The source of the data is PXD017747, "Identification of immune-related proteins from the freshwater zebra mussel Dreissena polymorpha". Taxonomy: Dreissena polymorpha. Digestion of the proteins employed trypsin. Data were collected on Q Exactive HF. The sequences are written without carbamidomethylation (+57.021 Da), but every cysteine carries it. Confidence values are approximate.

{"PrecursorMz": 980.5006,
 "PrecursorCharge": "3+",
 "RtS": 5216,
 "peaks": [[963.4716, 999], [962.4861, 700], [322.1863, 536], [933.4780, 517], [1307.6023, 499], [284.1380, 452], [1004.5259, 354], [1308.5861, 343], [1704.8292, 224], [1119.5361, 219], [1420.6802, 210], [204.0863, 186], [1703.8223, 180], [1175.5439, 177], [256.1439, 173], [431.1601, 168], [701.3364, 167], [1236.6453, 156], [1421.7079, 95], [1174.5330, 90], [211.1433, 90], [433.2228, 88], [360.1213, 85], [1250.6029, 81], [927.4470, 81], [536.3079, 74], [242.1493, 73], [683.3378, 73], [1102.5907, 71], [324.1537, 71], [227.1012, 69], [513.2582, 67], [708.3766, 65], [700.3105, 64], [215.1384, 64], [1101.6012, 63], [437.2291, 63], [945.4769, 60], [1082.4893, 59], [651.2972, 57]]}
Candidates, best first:
  IQTQTEPEPLVPWLGMDAPQSLADFR (highly likely, 90%)
Calculated mass: 2938.4535 Da
Precursor mass error: +9.0 ppm
Backbone bonds with an ion: 12 of 25
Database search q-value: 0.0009
Source protein: Uncharacterized protein (DPMN_036581, A0A9D4RNZ0)
Taxon: Dreissena polymorpha
Observed mass: 2938.480 Da
Explained peaks: 211.1433 = internal-PL, 227.1012 = internal-EP, 242.1493 = b2, 256.1439 = internal-PW-CO, 284.1380 = internal-PW, 322.1863 = y2, 324.1537 = internal-PEP, 536.3079 = internal-PEPLV, 683.3378 = b6-H2O, 700.3105 = internal-PWLGMD, 701.3364 = b6, 708.3766 = y6, 927.4470 = b8, 933.4780 = y8, 1004.5259 = y9, 1119.5361 = y10, 1236.6453 = b11, 1250.6029 = y11, 1307.6023 = y12, 1420.6802 = y13, 1703.8223 = y15, 1704.8292 = y15 iso1